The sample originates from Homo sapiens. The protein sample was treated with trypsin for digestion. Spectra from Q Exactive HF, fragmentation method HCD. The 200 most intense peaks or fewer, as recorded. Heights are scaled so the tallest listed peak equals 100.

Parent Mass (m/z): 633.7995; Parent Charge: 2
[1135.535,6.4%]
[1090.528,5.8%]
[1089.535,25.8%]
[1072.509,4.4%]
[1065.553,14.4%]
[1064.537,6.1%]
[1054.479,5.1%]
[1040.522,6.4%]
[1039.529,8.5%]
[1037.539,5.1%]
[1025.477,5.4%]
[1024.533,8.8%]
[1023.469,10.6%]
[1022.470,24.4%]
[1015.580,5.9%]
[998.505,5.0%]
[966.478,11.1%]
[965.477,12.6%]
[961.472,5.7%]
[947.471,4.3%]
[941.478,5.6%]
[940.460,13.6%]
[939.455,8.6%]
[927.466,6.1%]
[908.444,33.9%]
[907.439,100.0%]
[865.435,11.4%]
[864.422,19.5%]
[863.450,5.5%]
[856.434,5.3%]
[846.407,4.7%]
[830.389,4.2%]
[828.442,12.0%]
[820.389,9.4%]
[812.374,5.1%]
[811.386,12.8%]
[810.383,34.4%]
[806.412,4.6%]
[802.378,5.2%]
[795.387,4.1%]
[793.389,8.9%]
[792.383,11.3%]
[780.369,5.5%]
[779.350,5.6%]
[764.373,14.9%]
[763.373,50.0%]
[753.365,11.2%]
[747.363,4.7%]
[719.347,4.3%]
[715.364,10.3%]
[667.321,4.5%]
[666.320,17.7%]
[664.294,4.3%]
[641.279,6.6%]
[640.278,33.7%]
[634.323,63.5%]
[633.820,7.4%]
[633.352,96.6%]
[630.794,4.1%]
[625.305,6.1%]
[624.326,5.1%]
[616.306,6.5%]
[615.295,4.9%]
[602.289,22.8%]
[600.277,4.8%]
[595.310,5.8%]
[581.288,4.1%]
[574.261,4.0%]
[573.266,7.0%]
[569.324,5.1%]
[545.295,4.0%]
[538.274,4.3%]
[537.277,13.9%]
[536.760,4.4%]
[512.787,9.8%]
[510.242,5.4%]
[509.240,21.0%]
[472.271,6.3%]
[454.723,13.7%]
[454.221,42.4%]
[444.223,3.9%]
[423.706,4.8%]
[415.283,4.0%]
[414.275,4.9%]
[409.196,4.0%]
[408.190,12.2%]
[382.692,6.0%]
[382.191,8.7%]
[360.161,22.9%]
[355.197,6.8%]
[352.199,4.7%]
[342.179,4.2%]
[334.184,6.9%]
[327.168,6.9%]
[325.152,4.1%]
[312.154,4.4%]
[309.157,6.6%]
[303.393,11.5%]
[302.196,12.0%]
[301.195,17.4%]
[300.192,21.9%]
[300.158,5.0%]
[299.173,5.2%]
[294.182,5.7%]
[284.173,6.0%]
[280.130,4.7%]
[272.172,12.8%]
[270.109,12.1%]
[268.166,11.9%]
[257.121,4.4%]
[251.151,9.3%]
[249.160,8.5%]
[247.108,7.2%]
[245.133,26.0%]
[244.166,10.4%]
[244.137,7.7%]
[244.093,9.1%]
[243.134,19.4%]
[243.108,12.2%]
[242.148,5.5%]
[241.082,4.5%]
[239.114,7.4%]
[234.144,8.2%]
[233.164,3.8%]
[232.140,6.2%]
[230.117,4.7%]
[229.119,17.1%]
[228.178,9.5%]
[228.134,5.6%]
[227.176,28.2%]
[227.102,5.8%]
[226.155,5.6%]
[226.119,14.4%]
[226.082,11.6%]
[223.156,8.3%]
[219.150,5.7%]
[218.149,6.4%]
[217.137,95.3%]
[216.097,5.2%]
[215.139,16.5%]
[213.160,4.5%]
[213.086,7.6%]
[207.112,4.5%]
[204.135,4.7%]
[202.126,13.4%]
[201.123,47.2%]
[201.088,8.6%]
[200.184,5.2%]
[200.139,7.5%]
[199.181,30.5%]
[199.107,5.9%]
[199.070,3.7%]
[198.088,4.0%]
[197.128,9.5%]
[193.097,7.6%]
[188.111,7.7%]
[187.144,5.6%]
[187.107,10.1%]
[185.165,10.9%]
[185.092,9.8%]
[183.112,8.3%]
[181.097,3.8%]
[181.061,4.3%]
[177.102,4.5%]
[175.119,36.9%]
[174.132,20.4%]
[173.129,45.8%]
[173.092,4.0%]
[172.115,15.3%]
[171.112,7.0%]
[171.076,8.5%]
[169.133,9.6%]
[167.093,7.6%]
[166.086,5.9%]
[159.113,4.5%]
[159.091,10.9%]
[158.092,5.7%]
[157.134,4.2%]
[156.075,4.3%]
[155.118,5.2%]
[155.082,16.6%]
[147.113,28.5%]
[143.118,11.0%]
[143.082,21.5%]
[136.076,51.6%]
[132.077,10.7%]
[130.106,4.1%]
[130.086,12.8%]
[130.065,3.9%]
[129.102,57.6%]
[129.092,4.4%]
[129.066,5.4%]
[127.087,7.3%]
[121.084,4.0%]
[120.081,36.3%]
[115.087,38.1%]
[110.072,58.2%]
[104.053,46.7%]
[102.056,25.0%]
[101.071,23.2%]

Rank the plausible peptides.
MLDPGLMTC[Propionamide]SK
Estimated confidence: good
Alternatives: none in contention

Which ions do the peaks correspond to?
104.053: immonium M
129.102: y1-H2O+
130.086: y1-NH3+
130.106: y1-H2O+ isotope
147.113: y1+
217.137: a2+
234.144: y2+
245.133: b2+
268.166: internal-PGL
270.109: internal-DPG
360.161: b3+
408.190: y3+
409.196: y3+ isotope
454.221: y8++
454.723: y8++ isotope
509.240: y4+
510.242: y4+ isotope
640.278: y5+
641.279: y5+ isotope
753.365: y6+
792.383: y7-H2O+
793.389: y7-H2O+ isotope
810.383: y7+
811.386: y7+ isotope
907.439: y8+
908.444: y8+ isotope
1022.470: y9+
1023.469: y9+ isotope
1135.535: y10+

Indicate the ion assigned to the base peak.
Assignment for m/z 907.439: y8+, i.e. the last 8 residues (PGLMTCSK), charge 1+.

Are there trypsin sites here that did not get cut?
None present.

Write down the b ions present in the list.
b2 and b3.